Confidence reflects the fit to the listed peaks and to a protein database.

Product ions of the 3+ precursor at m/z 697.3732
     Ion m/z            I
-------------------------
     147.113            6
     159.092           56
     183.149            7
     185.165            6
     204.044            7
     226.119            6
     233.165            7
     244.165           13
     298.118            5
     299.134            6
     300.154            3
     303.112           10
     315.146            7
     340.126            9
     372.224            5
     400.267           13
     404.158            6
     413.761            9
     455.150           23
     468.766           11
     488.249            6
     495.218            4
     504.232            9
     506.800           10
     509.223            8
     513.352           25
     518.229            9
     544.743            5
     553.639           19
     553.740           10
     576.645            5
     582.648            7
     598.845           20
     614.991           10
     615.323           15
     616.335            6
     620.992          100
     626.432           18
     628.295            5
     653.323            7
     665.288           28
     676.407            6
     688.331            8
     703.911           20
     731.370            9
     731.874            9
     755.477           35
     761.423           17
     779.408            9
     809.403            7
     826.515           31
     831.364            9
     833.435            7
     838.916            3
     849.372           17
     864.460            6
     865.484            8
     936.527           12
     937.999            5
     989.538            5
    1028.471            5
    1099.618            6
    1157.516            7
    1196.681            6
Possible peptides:
- TKDSHDPLPSWAELLRPK (99%)
Theoretical neutral mass: 2089.0956 Da | Explained intensity: 54% | Bonds covered: 14 of 17 | Protein match: Pre-B-cell leukemia transcription factor-interacting protein 1 (PBXIP1, Q96AQ6) | Position in protein: 564-581 | Neutral mass: 2089.098 Da | Order not fixed by the main ion series: T1-K2, S4-H5, P7-L8
Ion assignments: 147.113 (y1+ +K), 244.165 (y2+ +P), 400.267 (y3+ +R), 513.352 (y4+ +L), 626.432 (y5+ +L), 755.477 (y6+ +E), 826.515 (y7+ +A), 413.761 (y7++), 506.800 (y8++ +W), 1099.618 (y9+ +S), 1196.681 (y10+ +P), 598.845 (y10++), 703.911 (y12++ +PL), 761.423 (y13++ +D), 582.648 (y15+++ +SH), 620.992 (y16+++ +D), 864.460 (y15-H2O++), 340.126 (internal-DSH), 455.150 (internal-DSHD), 159.092 (W immonium)

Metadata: Material from Homo sapiens was analysed. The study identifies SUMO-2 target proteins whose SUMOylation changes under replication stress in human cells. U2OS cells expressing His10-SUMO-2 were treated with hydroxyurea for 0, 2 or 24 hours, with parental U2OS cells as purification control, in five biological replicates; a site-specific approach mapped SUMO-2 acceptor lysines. Experimental condition: strain: U2OS; treatment: hydroxyurea; time: 24 h; extract: His10-SUMO-2 conjugate purification (denaturing). Fragmentation | HCD.